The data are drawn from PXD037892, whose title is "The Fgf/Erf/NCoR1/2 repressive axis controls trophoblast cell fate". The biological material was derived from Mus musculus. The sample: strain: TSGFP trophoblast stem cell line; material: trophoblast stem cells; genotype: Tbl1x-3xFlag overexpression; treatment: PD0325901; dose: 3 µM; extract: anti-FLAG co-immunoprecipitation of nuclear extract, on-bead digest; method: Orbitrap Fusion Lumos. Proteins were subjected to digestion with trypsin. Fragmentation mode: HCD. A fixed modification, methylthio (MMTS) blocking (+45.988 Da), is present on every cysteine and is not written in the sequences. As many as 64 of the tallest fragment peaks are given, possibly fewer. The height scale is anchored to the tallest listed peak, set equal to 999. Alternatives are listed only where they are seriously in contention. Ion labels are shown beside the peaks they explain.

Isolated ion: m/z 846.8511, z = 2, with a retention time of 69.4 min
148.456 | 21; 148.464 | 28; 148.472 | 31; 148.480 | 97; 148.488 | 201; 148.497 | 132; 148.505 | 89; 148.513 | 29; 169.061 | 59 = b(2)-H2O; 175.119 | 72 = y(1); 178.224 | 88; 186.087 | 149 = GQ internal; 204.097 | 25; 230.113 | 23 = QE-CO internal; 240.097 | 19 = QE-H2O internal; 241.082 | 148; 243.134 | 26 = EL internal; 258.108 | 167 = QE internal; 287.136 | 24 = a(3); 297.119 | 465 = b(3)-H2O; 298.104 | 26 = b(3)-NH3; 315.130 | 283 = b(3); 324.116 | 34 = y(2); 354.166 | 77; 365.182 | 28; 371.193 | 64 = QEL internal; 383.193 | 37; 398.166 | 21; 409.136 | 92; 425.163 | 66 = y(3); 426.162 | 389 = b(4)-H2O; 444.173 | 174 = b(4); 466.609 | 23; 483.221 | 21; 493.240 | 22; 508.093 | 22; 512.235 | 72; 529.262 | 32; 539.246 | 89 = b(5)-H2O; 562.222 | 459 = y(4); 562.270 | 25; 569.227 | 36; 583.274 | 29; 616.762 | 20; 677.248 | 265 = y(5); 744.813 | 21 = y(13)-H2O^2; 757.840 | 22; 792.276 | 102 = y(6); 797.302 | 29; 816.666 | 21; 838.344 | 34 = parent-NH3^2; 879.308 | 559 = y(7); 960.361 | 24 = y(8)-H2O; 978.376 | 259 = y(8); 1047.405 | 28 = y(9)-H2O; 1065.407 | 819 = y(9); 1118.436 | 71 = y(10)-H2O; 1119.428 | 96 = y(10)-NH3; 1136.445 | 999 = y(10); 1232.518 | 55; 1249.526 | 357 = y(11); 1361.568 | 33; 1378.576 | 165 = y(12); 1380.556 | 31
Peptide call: EGQELASVSDDHTCR
Match confidence: 0.99
Molecular formula: C65H105N21O28S2
Calculated monoisotopic mass: 1691.6879 Da
Precursor mass error: -0.2 ppm
Explained intensity: 80%
Bonds covered: 12 of 14
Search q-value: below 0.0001
Source protein: Nucleoporin Nup37 (Nup37, Q9CWU9)
Residues the ladder does not order: E1-Q3